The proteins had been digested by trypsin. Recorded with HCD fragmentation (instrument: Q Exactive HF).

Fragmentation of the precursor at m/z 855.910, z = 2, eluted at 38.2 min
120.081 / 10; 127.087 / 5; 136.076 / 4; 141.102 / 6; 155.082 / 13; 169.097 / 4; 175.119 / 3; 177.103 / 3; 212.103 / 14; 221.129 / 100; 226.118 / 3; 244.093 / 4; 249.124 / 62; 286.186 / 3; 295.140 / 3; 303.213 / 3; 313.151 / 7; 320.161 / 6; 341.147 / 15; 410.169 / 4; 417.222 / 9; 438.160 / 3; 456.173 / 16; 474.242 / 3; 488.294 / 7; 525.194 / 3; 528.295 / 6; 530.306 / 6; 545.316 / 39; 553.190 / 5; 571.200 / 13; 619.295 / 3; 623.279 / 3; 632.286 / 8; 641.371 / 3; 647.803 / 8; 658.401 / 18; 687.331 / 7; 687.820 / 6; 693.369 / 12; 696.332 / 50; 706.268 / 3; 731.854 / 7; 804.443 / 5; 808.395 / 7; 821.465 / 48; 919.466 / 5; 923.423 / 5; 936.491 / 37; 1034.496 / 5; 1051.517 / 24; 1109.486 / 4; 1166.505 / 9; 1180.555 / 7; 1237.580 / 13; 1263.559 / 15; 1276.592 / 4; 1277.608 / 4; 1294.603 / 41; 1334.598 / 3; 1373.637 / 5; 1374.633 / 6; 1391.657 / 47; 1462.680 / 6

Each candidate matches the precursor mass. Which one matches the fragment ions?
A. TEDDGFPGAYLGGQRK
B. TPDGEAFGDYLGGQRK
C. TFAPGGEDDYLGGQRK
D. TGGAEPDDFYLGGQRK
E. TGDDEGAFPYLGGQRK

Candidate C. Series b and y, matched ions: 6 for A, 7 for B, 18 for C, 6 for D and 6 for E.

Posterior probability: 99%
Marked peaks: 221.129 [a_2], 249.124 [b_2], 696.332 [y_13^2+], 821.465 [y_7], 1391.657 [y_13], 1294.603 [y_12], 545.316 [y_5], 936.491 [y_8], 1051.517 [y_9], 658.401 [y_6], 456.173 [int(PGGED)], 341.147 [int(PGGE)], 212.103 [int(PGG)], 155.082 [int(PG)], 1237.580 [y_11], 571.200 [int(PGGEDD)], 120.081 [imm F], 1166.505 [b_11], 647.803 [y_12^2+], 731.854 [y_14^2+], 687.331 [y_13-H2O^2+], 1180.555 [y_10], 488.294 [y_4], 141.102 [int(AP-CO)], 1374.633 [y_13-NH3], 320.161 [b_3], 528.295 [y_5-NH3], 687.820 [y_13-NH3^2+], 1034.496 [y_9-NH3], 1373.637 [y_13-H2O], 919.466 [y_8-NH3], 804.443 [y_7-NH3], 127.087 [int(PG-CO)], 1276.592 [y_12-H2O], 136.076 [imm Y], 244.093 [int(GGE)], 169.097 [int(AP)], 619.295 [y_11^2+], 226.118 [int(APG)], 303.213 [y_2], 641.371 [y_6-NH3], 286.186 [y_2-NH3]